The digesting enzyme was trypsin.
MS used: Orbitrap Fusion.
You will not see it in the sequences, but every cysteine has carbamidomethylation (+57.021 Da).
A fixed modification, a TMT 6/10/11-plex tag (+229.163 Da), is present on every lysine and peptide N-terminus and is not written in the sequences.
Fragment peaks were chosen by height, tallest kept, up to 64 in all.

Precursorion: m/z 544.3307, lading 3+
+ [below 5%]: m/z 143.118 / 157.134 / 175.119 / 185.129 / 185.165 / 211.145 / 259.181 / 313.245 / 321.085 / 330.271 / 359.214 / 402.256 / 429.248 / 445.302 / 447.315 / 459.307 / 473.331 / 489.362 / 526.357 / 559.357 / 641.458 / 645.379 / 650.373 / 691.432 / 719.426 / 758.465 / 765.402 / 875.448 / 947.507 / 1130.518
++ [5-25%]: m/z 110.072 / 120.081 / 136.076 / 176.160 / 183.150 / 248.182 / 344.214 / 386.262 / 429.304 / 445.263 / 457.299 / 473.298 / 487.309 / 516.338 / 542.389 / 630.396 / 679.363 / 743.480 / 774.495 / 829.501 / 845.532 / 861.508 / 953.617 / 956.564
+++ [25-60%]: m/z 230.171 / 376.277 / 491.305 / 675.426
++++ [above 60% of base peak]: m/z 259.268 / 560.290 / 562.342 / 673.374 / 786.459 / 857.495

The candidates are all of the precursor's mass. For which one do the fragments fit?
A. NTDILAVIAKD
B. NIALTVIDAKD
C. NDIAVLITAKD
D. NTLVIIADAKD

Answer: A (NTDILAVIAKD).

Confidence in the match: 99%
Assignments: 157.134 -> int(LA-CO), 185.129 -> int(LA), 230.171 -> tag ion, 344.214 -> b1, 429.304 -> int(AK), 445.263 -> b2, 473.298 -> y2-H2O, 491.305 -> y2, 542.389 -> int(IAK), 560.290 -> b3, 562.342 -> y3, 641.458 -> int(VIAK), 645.379 -> a4, 673.374 -> b4, 675.426 -> y4, 758.465 -> a5, 774.495 -> y5, 786.459 -> b5, 829.501 -> a6, 845.532 -> y6, 857.495 -> b6, 956.564 -> b7